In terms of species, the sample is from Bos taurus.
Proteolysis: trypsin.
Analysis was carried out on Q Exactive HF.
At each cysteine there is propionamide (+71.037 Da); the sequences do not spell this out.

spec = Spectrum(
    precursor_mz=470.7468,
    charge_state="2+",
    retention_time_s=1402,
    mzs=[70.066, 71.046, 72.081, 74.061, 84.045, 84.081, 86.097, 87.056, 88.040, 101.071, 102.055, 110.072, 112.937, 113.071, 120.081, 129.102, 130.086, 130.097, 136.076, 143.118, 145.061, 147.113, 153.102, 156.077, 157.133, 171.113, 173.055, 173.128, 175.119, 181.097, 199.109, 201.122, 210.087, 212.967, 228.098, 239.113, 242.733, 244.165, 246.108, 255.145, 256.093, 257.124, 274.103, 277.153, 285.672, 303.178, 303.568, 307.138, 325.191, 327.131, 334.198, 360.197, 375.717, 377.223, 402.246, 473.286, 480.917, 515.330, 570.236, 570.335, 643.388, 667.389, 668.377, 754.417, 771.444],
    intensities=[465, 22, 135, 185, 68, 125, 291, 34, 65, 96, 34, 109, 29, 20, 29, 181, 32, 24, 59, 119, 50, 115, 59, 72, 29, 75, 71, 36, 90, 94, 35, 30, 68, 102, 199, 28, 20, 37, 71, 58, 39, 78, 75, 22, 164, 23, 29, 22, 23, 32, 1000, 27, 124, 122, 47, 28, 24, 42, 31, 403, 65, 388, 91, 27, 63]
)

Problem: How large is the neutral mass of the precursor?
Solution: The expression (m/z − 1.00728) × 2 evaluates to 939.479 Da.

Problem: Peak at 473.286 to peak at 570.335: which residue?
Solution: Subtraction gives 97.049, which matches the residue mass of proline (P) (97.053).

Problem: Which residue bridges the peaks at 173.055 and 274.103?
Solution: Gap: 101.048 | Match: threonine (T) | Residue mass: 101.048

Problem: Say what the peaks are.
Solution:
175.119: y1 +R
360.197: y3 +NA
473.286: y4 +I
570.335: y5 +P
285.672: y5 2+
667.389: y6 +P
334.198: y6 2+
173.055: b2 +DG
274.103: b3 +T
375.717: y7-H2O 2+
256.093: b3-H2O
88.040: a1
145.061: a2
246.108: a3
181.097: int. TP-H2O
199.109: int. TP
70.066: imm P
74.061: imm T
86.097: imm L/I
87.056: imm N

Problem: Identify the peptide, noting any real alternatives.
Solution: DGTPPINAR (confidence 0.99)
Another precursor seems to contribute: AVQQLVQR/2 at m/z 471.28, with b2 171.113, y2 303.178, y3 402.246, y4 515.330, y5 643.388, y6 771.444